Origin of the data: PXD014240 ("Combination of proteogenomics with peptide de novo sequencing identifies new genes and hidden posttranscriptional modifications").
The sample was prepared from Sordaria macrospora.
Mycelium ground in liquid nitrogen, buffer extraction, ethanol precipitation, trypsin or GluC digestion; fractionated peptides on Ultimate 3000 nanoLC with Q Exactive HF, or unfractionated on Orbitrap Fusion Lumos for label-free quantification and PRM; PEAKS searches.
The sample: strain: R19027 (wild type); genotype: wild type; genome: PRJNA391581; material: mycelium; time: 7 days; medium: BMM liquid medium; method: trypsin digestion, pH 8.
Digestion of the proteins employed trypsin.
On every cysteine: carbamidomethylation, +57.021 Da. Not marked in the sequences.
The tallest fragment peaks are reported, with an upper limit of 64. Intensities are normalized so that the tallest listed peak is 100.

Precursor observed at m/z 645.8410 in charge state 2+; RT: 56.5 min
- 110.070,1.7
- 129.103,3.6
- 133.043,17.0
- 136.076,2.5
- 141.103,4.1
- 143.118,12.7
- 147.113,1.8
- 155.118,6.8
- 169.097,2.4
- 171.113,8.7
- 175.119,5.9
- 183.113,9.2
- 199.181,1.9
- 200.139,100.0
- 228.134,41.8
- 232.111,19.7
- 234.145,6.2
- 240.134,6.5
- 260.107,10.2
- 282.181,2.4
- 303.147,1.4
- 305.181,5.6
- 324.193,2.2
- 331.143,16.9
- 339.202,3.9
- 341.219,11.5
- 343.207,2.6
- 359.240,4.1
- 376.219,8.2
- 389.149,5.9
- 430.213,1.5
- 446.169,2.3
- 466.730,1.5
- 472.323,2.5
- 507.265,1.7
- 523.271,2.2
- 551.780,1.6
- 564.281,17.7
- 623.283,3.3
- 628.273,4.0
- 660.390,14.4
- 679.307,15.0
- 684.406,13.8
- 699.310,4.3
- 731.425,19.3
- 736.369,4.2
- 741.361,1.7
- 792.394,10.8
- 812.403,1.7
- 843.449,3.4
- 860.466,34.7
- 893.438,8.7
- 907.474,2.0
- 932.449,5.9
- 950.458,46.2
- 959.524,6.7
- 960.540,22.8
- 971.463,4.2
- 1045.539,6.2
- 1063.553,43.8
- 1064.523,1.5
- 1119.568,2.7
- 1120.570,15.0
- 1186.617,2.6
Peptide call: NILGTIDGMAASK (99%)
Modifications: none; Molecular formula: C54H95N15O19S; Error: +1.9 ppm; Share of listed intensity explained: 53%; Cleavages seen: 11 of 12; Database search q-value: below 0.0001; Source protein: Beta-hexosaminidase (SMACR_04610, A0A8S9A4X4); Neutral mass: 1289.667 Da; Order not shown by the fragments: N1-I2
Peak labels: [(147.113, "y1"), (234.145, "y2"), (305.181, "y3"), (376.219, "y4"), (507.265, "y5"), (564.281, "y6"), (679.307, "y7"), (792.394, "y8"), (893.438, "y9"), (950.458, "y10"), (1063.553, "y11"), (228.134, "b2"), (341.219, "b3"), (129.103, "y1-H2O"), (932.449, "y10-H2O"), (466.730, "y10-H2O++"), (1045.539, "y11-H2O"), (523.271, "y11-H2O++"), (324.193, "b3-NH3"), (200.139, "a2"), (260.107, "GMA internal")]
Likely interfering peptide: AVCVEAGMIALR, 2+, precursor 645.34. Ions: b2 171.113, y1 175.119, b3 331.143, y3 359.240, b4 430.213, y4 472.323, y6 660.390, y7 731.425, y8 860.466, y10 1119.568